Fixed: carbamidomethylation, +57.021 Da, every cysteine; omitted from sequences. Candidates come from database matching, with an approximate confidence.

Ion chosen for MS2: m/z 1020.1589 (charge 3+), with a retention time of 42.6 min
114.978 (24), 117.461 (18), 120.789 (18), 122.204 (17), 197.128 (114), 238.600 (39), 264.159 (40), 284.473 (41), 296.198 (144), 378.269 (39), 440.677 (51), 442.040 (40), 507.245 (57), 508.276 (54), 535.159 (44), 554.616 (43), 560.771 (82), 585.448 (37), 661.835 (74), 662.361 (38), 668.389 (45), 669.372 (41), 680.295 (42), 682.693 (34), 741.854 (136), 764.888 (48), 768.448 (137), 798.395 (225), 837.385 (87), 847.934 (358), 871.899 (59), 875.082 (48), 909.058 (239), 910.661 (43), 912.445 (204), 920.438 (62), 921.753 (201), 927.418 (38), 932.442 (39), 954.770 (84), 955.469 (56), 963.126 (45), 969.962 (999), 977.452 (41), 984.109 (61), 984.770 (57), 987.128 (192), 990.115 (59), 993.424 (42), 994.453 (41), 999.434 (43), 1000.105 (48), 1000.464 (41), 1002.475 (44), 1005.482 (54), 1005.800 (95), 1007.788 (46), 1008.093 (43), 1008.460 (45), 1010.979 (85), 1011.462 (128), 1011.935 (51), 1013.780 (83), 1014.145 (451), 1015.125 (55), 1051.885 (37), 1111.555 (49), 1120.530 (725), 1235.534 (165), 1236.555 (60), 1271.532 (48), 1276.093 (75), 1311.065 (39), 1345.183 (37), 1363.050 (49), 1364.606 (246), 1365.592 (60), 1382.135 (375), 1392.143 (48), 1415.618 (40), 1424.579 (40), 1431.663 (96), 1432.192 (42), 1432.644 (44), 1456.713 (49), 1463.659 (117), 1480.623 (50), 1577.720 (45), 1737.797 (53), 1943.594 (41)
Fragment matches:
197.13  b2
296.20  b3
507.25  y5
508.28  b5
560.77  y11^2
661.84  b11^2
741.85  b12^2
798.40  b13^2
837.39  y8
847.93  b14^2
912.45  b15^2
921.75  y24^3
969.96  b16^2
987.13  y26^3
1005.48  y10-H2O
1010.98  y18^2
1014.15  prec-H2O^3
1111.56  b19^2
1120.53  y11
1276.09  y22^2
1364.61  y13
1382.14  y24^2
1392.14  b25^2
1431.66  y25^2
1463.66  y14
Putative IDs:
1. VPVPDIRTCHFCLVEDPSVGCISGSEK (prob. 90%)
Modifications: only the fixed ones | Formula: C130H208N36O43S3 | Theoretical neutral mass: 3057.4358 Da | Precursor mass error: +6.2 ppm | Explained intensity: 60% | Cleavages seen: 14 of 26 | Order not fixed by the main ion series: P4-D5, I6-C9, H10-F11, P17-V19, G20-I22, S23-S25, E26-K27

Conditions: Recorded for this sample: run type: standard. Dissociation method: HCD. No biological sample was used; the peptides were synthesised.